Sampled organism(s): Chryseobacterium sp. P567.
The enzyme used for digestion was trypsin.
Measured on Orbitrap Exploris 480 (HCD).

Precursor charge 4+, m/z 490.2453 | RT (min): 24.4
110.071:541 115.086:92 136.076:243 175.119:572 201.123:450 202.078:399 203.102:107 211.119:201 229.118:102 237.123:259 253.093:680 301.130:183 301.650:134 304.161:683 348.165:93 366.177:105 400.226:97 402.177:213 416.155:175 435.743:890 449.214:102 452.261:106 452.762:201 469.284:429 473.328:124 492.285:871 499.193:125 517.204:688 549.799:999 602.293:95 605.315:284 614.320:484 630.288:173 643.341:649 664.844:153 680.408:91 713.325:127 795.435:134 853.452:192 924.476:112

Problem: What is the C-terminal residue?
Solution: Arginine, symbol R.

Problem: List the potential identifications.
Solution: TYHDITEDIARPIEER
Conf.: 0.99

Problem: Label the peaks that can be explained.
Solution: immonium H at 110.071, immonium Y at 136.076, y1 at 175.119, internal-DI-28 at 201.123, internal-DI at 229.118, a2 at 237.123, internal-HD at 253.093, internal-YH at 301.130, y2 at 304.161, internal-HDI at 366.177, y6^2 at 400.226, b3 at 402.177, internal-YHD at 416.155, y7^2 at 435.743, y8^2 at 492.285, b4-18 at 499.193, b4 at 517.204, y9^2 at 549.799, a5 at 602.293, y10-18^2 at 605.315, y10^2 at 614.320, b5 at 630.288, y5 at 643.341, y11^2 at 664.844, b6-18 at 713.325, y7-17 at 853.452

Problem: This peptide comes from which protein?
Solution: Hydrogenase (EG352_15725, A0A1Z3W6N2, Chryseobacterium indologenes), residues 19 to 34 (shared; other genes: 3).

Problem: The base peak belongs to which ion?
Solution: mz=549.799; ion=y9^2; description=the last 9 residues (DIARPIEER), charge 2+